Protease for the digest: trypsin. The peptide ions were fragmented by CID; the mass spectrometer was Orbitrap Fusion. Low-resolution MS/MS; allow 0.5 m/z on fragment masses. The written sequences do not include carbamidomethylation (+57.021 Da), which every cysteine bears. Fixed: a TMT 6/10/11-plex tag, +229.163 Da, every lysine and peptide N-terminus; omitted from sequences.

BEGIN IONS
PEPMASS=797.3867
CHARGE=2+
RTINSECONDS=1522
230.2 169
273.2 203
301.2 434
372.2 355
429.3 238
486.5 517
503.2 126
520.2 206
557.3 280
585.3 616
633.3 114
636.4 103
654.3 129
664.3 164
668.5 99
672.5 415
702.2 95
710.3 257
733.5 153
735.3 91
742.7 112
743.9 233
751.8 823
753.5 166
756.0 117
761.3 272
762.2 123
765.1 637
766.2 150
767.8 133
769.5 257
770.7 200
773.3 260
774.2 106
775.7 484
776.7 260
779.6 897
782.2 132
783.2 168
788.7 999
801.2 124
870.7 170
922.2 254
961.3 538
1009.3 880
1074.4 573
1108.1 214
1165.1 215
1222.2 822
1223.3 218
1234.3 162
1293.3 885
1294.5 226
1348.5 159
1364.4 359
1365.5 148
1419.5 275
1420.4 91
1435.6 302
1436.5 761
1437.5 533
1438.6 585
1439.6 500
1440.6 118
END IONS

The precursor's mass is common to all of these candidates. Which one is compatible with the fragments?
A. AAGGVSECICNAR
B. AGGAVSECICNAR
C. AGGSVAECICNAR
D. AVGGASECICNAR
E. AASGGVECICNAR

Which one? A, AAGGVSECICNAR. The b and y ions that match come to 20 for A, 16 for B, 12 for C, 14 for D and 14 for E.

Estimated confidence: secure, 99%
Peak labels: 520.2 y_4 | 633.3 y_5 | 922.2 y_7 | 1009.3 y_8 | 1222.2 y_11 | 1293.3 y_12 | 301.2 b_1 | 372.2 b_2 | 429.3 b_3 | 585.3 b_5 | 672.5 b_6 | 801.2 b_7 | 961.3 b_8 | 1074.4 b_9 | 1348.5 b_11 | 1419.5 b_12 | 503.2 y_4-NH3 | 654.3 b_6-H2O | 783.2 b_7-H2O | 273.2 a_1 | 557.3 a_5 | 788.7 precursor-H2O^2 | 1223.3 y_11 13C | 1294.5 y_12 13C | 1420.4 b_12 13C